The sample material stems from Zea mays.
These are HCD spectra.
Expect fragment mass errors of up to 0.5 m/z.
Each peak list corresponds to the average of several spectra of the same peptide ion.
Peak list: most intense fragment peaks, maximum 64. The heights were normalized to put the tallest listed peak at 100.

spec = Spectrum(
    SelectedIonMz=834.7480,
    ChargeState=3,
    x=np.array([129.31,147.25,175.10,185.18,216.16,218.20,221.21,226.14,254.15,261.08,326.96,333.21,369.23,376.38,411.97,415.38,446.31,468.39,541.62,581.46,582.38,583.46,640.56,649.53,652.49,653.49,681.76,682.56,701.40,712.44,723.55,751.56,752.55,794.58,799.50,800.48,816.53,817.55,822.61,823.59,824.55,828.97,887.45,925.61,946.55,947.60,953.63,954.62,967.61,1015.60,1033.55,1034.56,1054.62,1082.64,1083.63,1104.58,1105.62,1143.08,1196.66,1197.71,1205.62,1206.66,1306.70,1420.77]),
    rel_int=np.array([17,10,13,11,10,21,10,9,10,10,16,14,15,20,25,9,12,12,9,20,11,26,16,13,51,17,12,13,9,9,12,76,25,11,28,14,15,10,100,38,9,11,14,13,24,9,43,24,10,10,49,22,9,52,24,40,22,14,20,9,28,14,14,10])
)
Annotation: 147.25 = y_1, 185.18 = b_3(2+), 218.20 = y_2, 254.15 = b_2, 326.96 = b_6(2+), 333.21 = y_3, 369.23 = b_3, 376.38 = b_7(2+), 411.97 = b_8(2+), 446.31 = y_4, 468.39 = b_4, 581.46 = b_5, 583.46 = y_5, 640.56 = b_12-H2O(2+), 649.53 = b_12(2+), 652.49 = b_6, 653.49 = b_6 isotope, 712.44 = y_6, 723.55 = a_7, 751.56 = b_7, 752.55 = b_7 isotope, 794.58 = a_8, 799.50 = y_7, 800.48 = y_7 isotope, 822.61 = b_8, 823.59 = b_8 isotope, 828.97 = parent-H2O(3+), 925.61 = a_9, 946.55 = y_8, 947.60 = y_8 isotope, 953.63 = b_9, 954.62 = b_9 isotope, 1015.60 = y_9-H2O, 1033.55 = y_9, 1034.56 = y_9 isotope, 1054.62 = a_10, 1082.64 = b_10, 1083.63 = b_10 isotope, 1104.58 = y_10, 1105.62 = y_10 isotope, 1143.08 = b_21(2+), 1196.66 = b_11, 1197.71 = b_11 isotope, 1205.62 = y_11, 1206.66 = y_11 isotope, 1306.70 = y_12, 1420.77 = y_13
Peptide candidates:
1. RPDVIAVAMENTTASFSEHLDAK: secure, 99%
PTMs: none
Elemental formula: C107H172N30O37S
Explained intensity: 85%
Order not fixed by the main ion series: R1-P2